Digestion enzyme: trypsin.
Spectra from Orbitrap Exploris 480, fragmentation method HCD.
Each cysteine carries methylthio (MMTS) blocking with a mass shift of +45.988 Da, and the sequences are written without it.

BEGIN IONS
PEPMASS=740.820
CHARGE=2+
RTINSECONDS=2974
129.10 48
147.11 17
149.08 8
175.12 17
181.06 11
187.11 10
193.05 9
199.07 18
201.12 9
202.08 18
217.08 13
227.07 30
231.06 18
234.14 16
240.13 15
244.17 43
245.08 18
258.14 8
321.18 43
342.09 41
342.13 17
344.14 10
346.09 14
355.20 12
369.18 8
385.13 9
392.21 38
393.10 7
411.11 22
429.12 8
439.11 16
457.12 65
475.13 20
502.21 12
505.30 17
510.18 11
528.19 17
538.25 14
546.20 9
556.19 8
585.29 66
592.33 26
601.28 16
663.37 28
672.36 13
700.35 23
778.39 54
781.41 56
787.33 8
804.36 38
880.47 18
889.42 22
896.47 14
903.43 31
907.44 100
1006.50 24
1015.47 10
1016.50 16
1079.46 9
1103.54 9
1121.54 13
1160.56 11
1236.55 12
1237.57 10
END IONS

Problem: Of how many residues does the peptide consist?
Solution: A total of 14 residues.

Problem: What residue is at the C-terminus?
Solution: Lysine [K].

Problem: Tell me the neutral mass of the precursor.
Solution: 1479.625 Da [(m/z − 1.00728) × 2].

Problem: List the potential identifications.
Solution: EDDDVEDASLASSK
Confidence: 0.99

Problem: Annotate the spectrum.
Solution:
| m/z | ion |
|---|---|
| 147.11 | y(1) |
| 234.14 | y(2) |
| 321.18 | y(3) |
| 392.21 | y(4) |
| 505.30 | y(5) |
| 592.33 | y(6) |
| 663.37 | y(7) |
| 778.39 | y(8) |
| 907.44 | y(9) |
| 1006.50 | y(10) |
| 1121.54 | y(11) |
| 1236.55 | y(12) |
| 245.08 | b(2) |
| 475.13 | b(4) |
| 129.10 | y(1)-H2O |
| 889.42 | y(9)-H2O |
| 227.07 | b(2)-H2O |
| 342.09 | b(3)-H2O |
| 457.12 | b(4)-H2O |
| 556.19 | b(5)-H2O |
| 217.08 | a(2) |
| 201.12 | SL internal |
| 231.06 | DD internal |
| 344.14 | DVE internal |
| 346.09 | DDD internal |

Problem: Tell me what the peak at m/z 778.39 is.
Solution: m/z 778.39 is assigned as y(8), that is, the last 8 residues (DASLASSK), charge 1+.

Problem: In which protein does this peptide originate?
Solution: Tudor domain-containing protein (Mp_3g13850, A0AAF6B0I9), residues 1187 to 1200; number of other genes with the same peptide: 1.

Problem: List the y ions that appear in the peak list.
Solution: y1, y2, y3, y4, y5, y6, y7, y8, y9, y10, y11 and y12.

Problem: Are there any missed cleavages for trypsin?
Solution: None.